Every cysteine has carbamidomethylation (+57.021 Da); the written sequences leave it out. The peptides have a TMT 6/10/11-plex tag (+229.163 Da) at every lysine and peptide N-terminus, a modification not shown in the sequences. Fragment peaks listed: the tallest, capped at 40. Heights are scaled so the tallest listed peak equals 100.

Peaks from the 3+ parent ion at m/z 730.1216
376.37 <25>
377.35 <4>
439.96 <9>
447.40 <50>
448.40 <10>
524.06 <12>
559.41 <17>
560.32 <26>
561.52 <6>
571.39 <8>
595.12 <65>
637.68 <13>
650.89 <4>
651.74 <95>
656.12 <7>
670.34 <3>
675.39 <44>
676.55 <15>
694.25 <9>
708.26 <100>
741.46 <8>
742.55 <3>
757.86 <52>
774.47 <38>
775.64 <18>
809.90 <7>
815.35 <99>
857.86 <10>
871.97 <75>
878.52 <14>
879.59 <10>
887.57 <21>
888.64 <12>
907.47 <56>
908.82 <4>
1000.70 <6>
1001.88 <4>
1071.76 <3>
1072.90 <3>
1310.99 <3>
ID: LLDVAHPAAALLVDIAK [99%]
PTMs: only the fixed ones
Molecular formula: C96[13C]8H176N22[15N]2O26
Monoisotopic mass: 2187.3397 Da
Intensity explained: 95%
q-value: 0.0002
From protein: T-complex protein 1 subunit eta (PAPYR_10108, A0ABQ8U6R9)
Organism: Paratrimastix pyriformis
Measured neutral mass: 2187.343 Da
Stretches of unproven order: L1-D3, P7-A8
Annotation: 376.37: y1; 377.35: y1 iso1; 439.96: b6 2+; 447.40: y2; 448.40: y2 iso1; 524.06: b8 2+; 559.41: b9 2+; 560.32: y3; 571.39: b3; 595.12: b10 2+; 651.74: b11 2+; 656.12: y11 2+; 670.34: b4; 675.39: y4; 676.55: y4 iso1; 708.26: b12 2+; 741.46: b5; 742.55: b5 iso1; 757.86: b13 2+; 774.47: y5; 775.64: y5 iso1; 809.90: y14 2+; 815.35: b14 2+; 871.97: b15 2+; 878.52: b6; 879.59: b6 iso1; 887.57: y6; 888.64: y6 iso1; 907.47: b16 2+; 1000.70: y7; 1001.88: y7 iso1; 1071.76: y8; 1310.99: y11

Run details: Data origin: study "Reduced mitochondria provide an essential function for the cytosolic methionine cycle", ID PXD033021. Biological source: Paratrimastix pyriformis. The sample: material: cells; tmt channels: differential centrifugation subcellular fractions (LOPIT). Digestion: trypsin. Data were collected with CID fragmentation on Orbitrap Fusion. Low-resolution MS/MS; allow 0.5 m/z on fragment masses.